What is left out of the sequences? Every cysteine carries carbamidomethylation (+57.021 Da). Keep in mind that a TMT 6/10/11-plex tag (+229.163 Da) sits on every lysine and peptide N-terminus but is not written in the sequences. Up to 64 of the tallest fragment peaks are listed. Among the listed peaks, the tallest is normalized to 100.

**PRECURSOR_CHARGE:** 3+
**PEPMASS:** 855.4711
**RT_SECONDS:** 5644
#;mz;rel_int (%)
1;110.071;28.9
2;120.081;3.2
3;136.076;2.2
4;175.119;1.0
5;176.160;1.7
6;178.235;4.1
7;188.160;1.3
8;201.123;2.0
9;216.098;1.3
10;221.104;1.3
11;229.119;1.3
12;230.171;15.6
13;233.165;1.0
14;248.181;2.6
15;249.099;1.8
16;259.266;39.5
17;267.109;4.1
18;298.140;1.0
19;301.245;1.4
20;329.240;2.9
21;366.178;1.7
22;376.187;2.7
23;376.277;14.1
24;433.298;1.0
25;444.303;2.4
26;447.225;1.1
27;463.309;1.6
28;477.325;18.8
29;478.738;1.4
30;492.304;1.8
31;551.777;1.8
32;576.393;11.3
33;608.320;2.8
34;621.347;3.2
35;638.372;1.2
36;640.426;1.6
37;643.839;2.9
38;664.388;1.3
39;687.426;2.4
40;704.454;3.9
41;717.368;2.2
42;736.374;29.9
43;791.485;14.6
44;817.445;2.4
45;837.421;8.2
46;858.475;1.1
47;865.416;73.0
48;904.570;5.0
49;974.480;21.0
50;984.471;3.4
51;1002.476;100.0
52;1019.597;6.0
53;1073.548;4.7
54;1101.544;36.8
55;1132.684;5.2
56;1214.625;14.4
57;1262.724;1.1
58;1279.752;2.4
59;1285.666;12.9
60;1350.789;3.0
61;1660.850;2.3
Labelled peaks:
1002.476 b6
865.416 b5
1101.544 b7
736.374 b4
110.071 imm H
974.480 a6
477.325 y2
230.171 whole tag
791.485 y5
1214.625 b8
376.277 y1
1285.666 b9
576.393 y3
837.421 a5
1019.597 y7
1132.684 y8
904.570 y6
1073.548 a7
267.109 int(EH)
704.454 y4
984.471 b6-H2O
120.081 imm F
621.347 b3
1350.789 y10
329.240 b1
376.187 int(FLD)
687.426 y4-NH3
1279.752 y9
1660.850 b12
136.076 imm Y
201.123 int(IS)
249.099 int(EH-H2O)
492.304 b2
366.178 int(EHV)
301.245 a1
229.119 int(LD)
216.098 int(SQ)
447.225 int(AFLD)
1262.724 y9-NH3
Best hit: VYEDEHVLAFLDISQVTK - 99%
Theoretical neutral mass: 2563.3940 Da
Error: -1.0 ppm
Share of listed intensity explained: 86%
Bonds covered: 17 of 17
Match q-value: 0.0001
Protein match: Protein hit (hit, O07513)
Location: 22-39
Taxon: Bacillus subtilis
Residues the ladder does not order: none

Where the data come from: Biological source: Bacillus subtilis PY79. Recorded for this sample: strain: PY79; material: mature spores; extract: high pH reversed-phase peptide fraction; fraction: 4. Enzymatic digestion was performed using trypsin. Acquired on Orbitrap Fusion.